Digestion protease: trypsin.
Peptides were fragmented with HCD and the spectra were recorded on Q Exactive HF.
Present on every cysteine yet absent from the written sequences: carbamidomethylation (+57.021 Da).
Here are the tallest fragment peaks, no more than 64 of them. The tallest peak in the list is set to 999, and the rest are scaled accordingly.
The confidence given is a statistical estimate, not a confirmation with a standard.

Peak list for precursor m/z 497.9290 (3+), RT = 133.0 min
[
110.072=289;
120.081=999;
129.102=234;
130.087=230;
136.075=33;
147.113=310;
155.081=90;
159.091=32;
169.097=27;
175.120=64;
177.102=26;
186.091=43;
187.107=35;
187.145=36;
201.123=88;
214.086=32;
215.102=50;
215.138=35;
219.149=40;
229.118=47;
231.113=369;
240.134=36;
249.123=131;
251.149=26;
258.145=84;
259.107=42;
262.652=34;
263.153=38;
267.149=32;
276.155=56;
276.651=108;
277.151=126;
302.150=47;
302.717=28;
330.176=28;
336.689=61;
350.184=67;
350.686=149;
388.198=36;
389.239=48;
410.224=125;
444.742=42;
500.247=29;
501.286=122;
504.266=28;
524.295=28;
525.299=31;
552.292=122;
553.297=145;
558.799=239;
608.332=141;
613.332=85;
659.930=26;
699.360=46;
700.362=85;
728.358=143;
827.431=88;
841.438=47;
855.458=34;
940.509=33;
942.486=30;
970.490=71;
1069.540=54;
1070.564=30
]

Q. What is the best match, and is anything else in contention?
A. EFVDLLRDDLEK - very high

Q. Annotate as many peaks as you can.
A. {"147.11": "y1", "276.16": "y2", "389.24": "y3", "504.27": "y4", "388.20": "y6 2+", "444.74": "y7 2+", "501.29": "y8 2+", "558.80": "y9 2+", "608.33": "y10 2+", "129.10": "y1-H2O", "130.09": "y1-NH3", "258.15": "y2-H2O", "259.11": "b2-H2O", "970.49": "b8-H2O", "249.12": "a2", "187.11": "internal VD-CO", "201.12": "internal DL-CO", "215.10": "internal VD", "229.12": "internal DL", "500.25": "internal LRDD", "120.08": "imm. F"}

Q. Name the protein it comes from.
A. guanylate kinase (guk-1, P91425, Caenorhabditis elegans), residues 201 to 212.